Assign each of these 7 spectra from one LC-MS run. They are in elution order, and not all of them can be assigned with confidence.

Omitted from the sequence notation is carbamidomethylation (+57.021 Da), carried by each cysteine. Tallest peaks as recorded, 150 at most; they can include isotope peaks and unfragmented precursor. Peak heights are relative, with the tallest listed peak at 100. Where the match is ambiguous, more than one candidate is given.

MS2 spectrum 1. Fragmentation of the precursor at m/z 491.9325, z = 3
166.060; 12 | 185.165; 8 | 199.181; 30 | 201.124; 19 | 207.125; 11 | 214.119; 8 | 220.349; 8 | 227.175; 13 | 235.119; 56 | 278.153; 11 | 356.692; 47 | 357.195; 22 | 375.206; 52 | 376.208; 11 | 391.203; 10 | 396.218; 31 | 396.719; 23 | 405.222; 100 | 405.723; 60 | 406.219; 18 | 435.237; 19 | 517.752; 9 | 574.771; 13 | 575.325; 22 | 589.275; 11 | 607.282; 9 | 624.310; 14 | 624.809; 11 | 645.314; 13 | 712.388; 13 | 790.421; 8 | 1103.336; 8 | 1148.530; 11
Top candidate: not identified

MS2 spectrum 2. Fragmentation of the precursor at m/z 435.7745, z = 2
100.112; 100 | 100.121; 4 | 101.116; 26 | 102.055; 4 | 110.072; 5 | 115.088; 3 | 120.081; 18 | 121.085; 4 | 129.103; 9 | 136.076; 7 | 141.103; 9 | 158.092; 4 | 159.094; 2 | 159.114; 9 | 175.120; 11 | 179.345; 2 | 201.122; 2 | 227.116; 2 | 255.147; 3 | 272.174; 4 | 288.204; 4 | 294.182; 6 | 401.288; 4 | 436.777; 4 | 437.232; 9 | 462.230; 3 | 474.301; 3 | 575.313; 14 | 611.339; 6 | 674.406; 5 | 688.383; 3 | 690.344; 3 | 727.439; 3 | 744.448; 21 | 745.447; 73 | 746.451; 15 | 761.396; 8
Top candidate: unknown

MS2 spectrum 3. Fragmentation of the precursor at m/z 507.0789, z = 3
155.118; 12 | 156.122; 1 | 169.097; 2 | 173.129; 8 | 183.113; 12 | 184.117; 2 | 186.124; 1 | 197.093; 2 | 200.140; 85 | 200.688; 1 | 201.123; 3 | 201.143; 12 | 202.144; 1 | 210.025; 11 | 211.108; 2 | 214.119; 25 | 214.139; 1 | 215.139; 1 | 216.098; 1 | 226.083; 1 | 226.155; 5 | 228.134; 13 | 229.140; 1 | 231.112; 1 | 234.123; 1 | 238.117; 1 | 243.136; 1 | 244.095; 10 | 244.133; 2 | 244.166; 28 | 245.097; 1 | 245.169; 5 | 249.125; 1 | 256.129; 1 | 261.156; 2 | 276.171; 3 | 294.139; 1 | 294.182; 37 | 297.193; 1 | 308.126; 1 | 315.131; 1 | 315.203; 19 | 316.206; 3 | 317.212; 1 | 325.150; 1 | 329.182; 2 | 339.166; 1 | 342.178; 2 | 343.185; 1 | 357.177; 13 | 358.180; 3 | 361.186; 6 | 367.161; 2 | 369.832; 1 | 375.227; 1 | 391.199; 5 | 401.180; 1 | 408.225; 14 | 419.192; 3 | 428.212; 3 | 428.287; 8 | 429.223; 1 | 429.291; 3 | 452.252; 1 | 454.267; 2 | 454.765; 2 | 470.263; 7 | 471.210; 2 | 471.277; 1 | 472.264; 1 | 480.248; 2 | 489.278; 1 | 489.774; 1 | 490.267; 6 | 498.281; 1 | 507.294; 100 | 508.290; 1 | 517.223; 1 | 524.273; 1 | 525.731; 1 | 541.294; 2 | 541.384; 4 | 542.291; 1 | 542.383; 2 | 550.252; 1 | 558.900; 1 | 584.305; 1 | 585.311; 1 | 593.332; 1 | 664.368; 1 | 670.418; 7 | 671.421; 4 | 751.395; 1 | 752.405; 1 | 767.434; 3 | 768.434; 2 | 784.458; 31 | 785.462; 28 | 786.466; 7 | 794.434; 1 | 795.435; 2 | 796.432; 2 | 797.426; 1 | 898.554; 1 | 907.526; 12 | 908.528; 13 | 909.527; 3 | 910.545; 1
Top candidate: unknown

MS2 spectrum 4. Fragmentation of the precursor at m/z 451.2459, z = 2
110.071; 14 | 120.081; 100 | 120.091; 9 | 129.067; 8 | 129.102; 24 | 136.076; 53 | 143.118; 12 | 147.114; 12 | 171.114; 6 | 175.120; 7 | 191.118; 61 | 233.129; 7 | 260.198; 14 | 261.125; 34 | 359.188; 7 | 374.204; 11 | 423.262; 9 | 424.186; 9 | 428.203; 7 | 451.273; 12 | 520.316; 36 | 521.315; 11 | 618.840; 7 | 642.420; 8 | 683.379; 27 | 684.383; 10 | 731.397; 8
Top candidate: AFYPYIK
Posterior probability: 95%
PTMs: none | Calculated monoisotopic mass: 900.4745 Da | Order not fixed by the main ion series: A1-F2
Annotation: 147.114 [y1], 260.198 [y2], 423.262 [y3], 520.316 [y4], 683.379 [y5], 129.102 [y1-H2O], 191.118 [a2], 233.129 [int YP-CO], 261.125 [int YP], 424.186 [int YPY], 120.081 [immonium F], 136.076 [immonium Y], 521.315 [y4 iso1], 684.383 [y5 iso1]

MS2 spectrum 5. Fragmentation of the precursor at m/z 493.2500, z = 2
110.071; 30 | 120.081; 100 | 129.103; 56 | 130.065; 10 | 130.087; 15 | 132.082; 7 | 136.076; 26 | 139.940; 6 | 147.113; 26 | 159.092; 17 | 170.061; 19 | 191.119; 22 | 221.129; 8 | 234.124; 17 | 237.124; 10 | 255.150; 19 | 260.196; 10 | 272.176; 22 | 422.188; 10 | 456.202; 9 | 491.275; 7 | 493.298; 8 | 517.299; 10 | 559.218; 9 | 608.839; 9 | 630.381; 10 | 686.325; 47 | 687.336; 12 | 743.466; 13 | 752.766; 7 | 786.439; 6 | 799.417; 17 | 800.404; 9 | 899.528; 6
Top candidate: unknown

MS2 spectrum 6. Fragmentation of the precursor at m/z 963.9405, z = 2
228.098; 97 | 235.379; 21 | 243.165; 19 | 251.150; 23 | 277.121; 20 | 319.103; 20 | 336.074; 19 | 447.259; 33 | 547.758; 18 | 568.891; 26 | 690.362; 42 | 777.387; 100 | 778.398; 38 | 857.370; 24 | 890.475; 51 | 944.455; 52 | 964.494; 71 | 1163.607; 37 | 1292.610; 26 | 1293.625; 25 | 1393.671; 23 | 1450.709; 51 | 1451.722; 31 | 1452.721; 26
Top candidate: TCGSDENTATLAKDKCR
Posterior probability: 55%
Annotation: 890.475 [y7], 1163.607 [y10], 319.103 [b3]

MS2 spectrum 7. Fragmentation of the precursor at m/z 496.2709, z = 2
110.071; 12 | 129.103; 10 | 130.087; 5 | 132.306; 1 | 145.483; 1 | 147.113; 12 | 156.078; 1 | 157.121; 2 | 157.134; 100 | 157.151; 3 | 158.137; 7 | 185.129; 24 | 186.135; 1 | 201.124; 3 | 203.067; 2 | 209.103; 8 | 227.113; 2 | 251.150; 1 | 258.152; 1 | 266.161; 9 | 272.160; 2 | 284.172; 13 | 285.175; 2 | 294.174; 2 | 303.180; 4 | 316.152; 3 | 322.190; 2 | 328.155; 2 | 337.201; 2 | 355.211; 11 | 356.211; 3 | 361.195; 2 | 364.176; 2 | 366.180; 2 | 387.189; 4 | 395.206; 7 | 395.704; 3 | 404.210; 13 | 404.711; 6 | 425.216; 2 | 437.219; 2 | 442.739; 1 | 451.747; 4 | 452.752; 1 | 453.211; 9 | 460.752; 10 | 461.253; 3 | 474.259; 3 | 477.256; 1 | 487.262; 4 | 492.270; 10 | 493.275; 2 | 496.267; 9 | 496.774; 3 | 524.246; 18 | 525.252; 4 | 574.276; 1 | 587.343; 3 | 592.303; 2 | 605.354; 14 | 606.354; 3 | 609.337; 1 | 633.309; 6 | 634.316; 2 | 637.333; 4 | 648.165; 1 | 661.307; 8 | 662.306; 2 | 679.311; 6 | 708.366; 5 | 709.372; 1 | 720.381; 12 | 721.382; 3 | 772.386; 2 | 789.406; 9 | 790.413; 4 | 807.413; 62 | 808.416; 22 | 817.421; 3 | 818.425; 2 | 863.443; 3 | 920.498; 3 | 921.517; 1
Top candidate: unknown

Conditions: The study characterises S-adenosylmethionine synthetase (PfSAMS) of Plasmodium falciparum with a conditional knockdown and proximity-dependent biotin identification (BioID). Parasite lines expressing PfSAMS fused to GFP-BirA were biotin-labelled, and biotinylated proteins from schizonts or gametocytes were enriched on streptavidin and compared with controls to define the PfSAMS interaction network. Recorded for this sample: organism: Plasmodium falciparum; strain: NF54; extract: streptavidin pull-down of biotinylated proteins; method: nanoLC-MS/MS Orbitrap Exploris 480 DDA positive mode. The peptides result from digestion with trypsin. Fragmentation: HCD.